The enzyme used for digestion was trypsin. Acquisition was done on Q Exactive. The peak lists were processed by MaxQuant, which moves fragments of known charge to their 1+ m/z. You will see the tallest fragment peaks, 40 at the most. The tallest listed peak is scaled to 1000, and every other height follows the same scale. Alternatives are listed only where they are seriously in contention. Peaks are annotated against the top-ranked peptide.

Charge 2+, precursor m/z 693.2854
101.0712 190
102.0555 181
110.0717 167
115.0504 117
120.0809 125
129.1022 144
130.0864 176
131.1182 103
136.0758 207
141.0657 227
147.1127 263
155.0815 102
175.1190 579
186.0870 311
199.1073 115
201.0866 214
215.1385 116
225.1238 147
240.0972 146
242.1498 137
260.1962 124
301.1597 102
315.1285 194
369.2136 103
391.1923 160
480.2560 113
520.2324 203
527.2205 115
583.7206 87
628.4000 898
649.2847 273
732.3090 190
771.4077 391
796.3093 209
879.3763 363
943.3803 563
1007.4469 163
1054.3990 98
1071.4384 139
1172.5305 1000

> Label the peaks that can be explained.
[(175.1190, "y1"), (391.1923, "y3"), (520.2324, "y4"), (649.2847, "y5"), (796.3093, "y6"), (943.3803, "y7"), (1071.4384, "y8"), (115.0504, "b2"), (186.0870, "b3"), (315.1285, "b4"), (732.3090, "y6-CH4SO"), (879.3763, "y7-CH4SO"), (1007.4469, "y8-CH4SO"), (1054.3990, "y8-NH3"), (527.2205, "y8-H2O²⁺"), (101.0712, "imm Q"), (102.0555, "imm E"), (120.0809, "imm F")]

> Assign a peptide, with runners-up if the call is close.
GGAEQFM[Oxidation]EETDR, 99%

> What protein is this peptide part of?
T-complex protein 1 subunit eta (cct7, Q8JHG7), residues 376 to 387.

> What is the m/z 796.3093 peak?
The ion y6 accounts for m/z 796.3093: the last 6 residues (MEETDR), charge 1+.